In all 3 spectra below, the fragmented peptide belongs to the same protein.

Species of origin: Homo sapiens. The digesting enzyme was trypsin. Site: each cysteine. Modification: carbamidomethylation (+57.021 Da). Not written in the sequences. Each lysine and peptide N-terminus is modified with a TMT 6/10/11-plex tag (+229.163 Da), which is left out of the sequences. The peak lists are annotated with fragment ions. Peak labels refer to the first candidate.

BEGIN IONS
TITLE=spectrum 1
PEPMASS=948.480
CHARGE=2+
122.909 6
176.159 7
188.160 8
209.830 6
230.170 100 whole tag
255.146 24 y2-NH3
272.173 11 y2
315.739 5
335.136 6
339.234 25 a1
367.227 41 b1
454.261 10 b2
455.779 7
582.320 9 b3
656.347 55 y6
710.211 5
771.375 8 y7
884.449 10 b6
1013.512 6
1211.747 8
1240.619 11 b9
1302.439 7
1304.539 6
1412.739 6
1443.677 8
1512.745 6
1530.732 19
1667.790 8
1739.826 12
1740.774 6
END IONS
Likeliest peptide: HSQSTNQLDVGNNPR
Certainty: almost certain
Could also be: none in contention

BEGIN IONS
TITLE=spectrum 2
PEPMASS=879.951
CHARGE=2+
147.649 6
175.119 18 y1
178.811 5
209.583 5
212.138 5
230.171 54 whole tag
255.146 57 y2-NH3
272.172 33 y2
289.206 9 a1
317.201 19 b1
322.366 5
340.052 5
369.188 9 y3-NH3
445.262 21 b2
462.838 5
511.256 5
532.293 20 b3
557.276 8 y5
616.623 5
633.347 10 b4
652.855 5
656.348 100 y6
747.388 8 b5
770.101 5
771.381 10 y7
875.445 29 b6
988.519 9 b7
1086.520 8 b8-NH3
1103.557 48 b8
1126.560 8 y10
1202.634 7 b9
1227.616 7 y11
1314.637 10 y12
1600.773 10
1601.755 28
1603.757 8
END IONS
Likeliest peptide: SQSTNQLDVGNNPR
Certainty: almost certain
Could also be: none in contention

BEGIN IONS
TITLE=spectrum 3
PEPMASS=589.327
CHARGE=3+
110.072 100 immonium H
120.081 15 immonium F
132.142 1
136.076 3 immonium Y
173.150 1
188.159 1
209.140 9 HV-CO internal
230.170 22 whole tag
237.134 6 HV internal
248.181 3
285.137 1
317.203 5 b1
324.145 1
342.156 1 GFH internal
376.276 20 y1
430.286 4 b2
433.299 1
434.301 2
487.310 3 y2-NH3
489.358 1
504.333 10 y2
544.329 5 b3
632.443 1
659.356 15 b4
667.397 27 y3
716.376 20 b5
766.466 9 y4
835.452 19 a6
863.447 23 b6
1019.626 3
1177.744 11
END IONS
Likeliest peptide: SINDGFHVYQK
Certainty: almost certain
Could also be: none in contention

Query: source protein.
Activin receptor type-1 (ACVR1, Q04771).

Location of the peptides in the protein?
SINDGFHVYQK (58-68), HSQSTNQLDVGNNPR (361-375), SQSTNQLDVGNNPR (362-375).

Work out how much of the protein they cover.
Of the 509 residues in the protein, the peptides cover 26, or 5%.